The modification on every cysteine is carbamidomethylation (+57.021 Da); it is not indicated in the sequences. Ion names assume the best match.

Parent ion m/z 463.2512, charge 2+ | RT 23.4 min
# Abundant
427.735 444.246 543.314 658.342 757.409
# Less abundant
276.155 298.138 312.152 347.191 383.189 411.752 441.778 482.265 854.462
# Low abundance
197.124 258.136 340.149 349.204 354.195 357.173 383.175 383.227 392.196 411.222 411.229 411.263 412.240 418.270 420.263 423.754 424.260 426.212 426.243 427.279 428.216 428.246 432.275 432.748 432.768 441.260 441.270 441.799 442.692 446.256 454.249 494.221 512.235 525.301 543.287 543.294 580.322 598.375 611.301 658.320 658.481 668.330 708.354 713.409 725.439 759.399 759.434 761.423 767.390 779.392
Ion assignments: 276.155 y2 +EK, 347.191 y3 +A, 444.246 y4 +P, 543.314 y5 +V, 658.342 y6 +D, 757.409 y7 +V, 854.462 y8 +P, 427.735 y8++, 383.189 b4, 482.265 b5 +V, 779.392 b8 +PAE, 525.301 y5-H2O, 454.249 prec-H2O++, 298.138 internal PAE, 411.222 internal PVDV
Candidate sequences:
1. APVDVPAEK (very strong)
Mods: none
Molecular formula: C41H68N10O14
Calculated mass: 924.4916 Da
Mass error: -4.1 ppm
Explained intensity: 76%
Backbone bonds with an ion: 8 of 8
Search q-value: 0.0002
Taxon: Candidatus Lokiarchaeum

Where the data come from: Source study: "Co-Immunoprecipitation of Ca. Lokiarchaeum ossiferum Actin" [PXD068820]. Source organism: Candidatus Lokiarchaeum ossiferum. Experimental condition: material: formaldehyde-crosslinked cell lysate; treatment: IgG beads (control); extract: immunoprecipitation, on-bead digest. Digestion of the proteins employed trypsin. Run on timsTOF HT.